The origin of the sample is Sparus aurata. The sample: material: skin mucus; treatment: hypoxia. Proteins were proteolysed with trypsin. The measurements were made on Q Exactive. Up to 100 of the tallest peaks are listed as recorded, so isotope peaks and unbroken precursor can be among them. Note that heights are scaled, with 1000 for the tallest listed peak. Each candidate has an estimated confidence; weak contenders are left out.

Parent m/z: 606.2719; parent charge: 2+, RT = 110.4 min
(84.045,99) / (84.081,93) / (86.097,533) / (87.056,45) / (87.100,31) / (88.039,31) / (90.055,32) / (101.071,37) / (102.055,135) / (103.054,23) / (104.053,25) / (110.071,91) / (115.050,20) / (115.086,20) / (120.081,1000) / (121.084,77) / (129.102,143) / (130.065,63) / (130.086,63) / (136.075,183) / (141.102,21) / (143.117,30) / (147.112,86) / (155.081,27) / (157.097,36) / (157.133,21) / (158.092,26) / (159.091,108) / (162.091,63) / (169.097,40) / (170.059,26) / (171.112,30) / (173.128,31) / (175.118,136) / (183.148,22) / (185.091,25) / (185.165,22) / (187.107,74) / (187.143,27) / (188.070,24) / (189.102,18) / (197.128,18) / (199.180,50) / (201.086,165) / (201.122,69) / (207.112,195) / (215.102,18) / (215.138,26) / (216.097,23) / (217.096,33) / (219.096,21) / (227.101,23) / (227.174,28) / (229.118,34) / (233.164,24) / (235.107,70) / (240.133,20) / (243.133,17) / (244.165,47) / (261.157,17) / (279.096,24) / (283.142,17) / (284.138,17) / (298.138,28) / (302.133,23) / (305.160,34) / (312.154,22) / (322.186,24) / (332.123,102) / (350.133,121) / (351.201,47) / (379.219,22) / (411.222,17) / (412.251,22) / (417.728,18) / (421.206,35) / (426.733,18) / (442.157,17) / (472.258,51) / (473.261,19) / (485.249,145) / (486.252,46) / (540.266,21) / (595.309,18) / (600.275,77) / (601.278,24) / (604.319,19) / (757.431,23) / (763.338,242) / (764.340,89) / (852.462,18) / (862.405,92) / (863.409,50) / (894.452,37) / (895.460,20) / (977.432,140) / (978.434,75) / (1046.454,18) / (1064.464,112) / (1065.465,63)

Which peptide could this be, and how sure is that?
FSDVYDYFR (prob. 99%)

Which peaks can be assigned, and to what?
88.04 -> D immonium, 120.08 -> F immonium, 121.08 -> F immonium iso1, 136.08 -> Y immonium, 158.09 -> y1-NH3+, 175.12 -> y1+, 187.11 -> internal-DV-CO, 207.11 -> a2+, 215.10 -> internal-DV, 217.10 -> b2-H2O+, 235.11 -> b2+, 279.10 -> internal-YD, 302.13 -> internal-SDV, 305.16 -> y2-NH3+, 322.19 -> y2+, 332.12 -> b3-H2O+, 350.13 -> b3+, 442.16 -> internal-YDY, 485.25 -> y3+, 486.25 -> y3+ iso1, 600.28 -> y4+, 601.28 -> y4+ iso1, 763.34 -> y5+, 764.34 -> y5+ iso1, 862.41 -> y6+, 863.41 -> y6+ iso1, 977.43 -> y7+, 978.43 -> y7+ iso1, 1046.45 -> y8-H2O+, 1064.46 -> y8+, 1065.47 -> y8+ iso1